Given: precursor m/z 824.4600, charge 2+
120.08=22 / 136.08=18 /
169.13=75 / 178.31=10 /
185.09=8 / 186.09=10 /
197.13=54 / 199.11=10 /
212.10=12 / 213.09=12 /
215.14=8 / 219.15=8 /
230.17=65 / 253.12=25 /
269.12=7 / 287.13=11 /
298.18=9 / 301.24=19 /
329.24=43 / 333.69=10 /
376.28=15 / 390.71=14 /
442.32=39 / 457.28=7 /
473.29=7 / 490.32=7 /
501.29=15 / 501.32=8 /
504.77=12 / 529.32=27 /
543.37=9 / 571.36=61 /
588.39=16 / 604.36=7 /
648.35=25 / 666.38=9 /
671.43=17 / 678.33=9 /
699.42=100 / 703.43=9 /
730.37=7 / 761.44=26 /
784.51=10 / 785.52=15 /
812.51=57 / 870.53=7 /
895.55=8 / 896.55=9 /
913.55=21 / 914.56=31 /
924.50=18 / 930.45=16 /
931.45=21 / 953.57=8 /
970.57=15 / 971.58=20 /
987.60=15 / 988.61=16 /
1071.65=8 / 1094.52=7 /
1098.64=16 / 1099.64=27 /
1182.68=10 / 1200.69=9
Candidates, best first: {"(tmt)-VLEQLTGQTPVFS": "99%"}
PTMs: a TMT 6/10/11-plex tag on the N-terminus
Precursor mass error: -1.7 ppm
Share of listed intensity explained: 45%
Cleavages seen: 9 of 12
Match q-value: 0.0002
Protein: Large ribosomal subunit protein uL5 (Rpl11, Q9CXW4)
Organism: Mus musculus
Termini: one end was not made by the enzyme
Peak labels: F immonium at 120.08; whole tag at 230.17; y2 at 253.12; int TGQ-H2O at 269.12; int TGQ at 287.13; int TPV at 298.18; a1 at 301.24; b1 at 329.24; b2 at 442.32; a3 at 543.37; b3 at 571.36; a4 at 671.43; b4 at 699.42; a5 at 784.51; b5 at 812.51; b6-H2O at 895.55; b6-H2O isotope at 896.55; b6 at 913.55; b7 at 970.57; b8 at 1098.64

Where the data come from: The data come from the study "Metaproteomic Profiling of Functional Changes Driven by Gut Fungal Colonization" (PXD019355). Sample source (organism): Mus musculus. Recorded for this sample: material: jejunal tissue. Peptides were generated by digestion with trypsin. Precursors were fragmented using HCD; instrument: Orbitrap Fusion Lumos.